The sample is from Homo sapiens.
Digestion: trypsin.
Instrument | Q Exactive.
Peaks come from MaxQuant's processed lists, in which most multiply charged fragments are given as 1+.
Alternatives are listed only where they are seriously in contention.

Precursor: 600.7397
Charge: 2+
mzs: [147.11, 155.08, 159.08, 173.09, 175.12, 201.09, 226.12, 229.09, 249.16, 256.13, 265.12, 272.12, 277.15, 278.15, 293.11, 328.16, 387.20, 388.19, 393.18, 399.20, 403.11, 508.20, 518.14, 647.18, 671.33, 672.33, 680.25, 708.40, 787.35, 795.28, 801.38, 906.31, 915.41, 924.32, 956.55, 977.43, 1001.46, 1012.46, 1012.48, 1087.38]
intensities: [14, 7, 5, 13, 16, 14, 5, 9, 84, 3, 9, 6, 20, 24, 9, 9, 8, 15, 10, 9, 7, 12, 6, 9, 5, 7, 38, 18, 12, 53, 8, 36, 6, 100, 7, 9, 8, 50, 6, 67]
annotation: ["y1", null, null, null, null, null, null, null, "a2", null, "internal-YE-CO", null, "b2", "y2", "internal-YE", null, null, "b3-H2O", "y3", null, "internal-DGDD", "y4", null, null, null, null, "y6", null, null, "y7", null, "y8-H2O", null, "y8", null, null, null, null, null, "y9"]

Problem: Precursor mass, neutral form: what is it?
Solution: 1199.465 Da, obtained as 2 × (m/z − 1.00728).

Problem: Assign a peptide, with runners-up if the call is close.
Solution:
- IYEDGDDDMK	99%